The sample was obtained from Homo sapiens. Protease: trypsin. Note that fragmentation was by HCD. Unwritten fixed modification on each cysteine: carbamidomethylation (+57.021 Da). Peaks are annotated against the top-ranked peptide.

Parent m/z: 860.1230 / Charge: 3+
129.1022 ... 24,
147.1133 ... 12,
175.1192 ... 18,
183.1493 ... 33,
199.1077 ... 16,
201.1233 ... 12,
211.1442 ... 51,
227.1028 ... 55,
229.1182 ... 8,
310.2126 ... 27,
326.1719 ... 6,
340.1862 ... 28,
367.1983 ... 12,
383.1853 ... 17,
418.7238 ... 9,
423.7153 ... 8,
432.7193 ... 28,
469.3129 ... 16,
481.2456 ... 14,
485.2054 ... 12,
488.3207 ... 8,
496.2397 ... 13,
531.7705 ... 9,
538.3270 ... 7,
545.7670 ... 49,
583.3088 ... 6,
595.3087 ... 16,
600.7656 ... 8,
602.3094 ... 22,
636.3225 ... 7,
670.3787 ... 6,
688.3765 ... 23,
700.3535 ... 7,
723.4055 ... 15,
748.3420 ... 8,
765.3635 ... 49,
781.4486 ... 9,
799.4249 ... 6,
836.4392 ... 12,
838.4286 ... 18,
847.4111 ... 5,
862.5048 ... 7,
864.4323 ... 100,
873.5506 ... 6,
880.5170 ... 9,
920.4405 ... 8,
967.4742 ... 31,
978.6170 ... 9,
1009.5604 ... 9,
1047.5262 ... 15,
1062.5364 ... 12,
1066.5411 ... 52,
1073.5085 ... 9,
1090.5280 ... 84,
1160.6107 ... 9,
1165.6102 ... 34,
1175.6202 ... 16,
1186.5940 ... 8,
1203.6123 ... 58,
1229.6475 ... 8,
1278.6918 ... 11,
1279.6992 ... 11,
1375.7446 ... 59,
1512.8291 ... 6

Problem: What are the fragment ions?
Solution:
ion	m/z
y1-H2O	129.1022
y1	147.1133
internal-LP-CO	183.1493
internal-PE-CO	199.1077
internal-EV-CO	201.1233
internal-LP	211.1442
internal-PE	227.1028
internal-EV	229.1182
internal-PLV	310.2126
internal-EVP	326.1719
internal-PEL	340.1862
y3	367.1983
b6^2+	383.1853
b7-H2O^2+	423.7153
b7^2+	432.7193
b8^2+	481.2456
y4	496.2397
internal-PLVVE	538.3270
b9^2+	545.7670
y10^2+	583.3088
y5	595.3087
b10^2+	602.3094
b5	636.3225
y12^2+	688.3765
y6	723.4055
b6-NH3	748.3420
b6	765.3635
a7	836.4392
y7	838.4286
b7-NH3	847.4111
b7	864.4323
y8	967.4742
a9	1062.5364
y9	1066.5411
b9-NH3	1073.5085
b9	1090.5280
y10	1165.6102
a10	1175.6202
b10-NH3	1186.5940
b10	1203.6123
y11	1278.6918
y11 M+1	1279.6992
y12	1375.7446
b13	1512.8291

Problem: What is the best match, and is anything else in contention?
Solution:
1. [+43.0058]-GHRIEEVPELPLVVEDKVEGYK 99%

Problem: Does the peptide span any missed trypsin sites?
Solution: Missed cleavages: 2; C-terminal to R3 and K17.

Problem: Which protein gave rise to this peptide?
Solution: Large ribosomal subunit protein uL4 (RPL4, P36578), residues 141 to 162.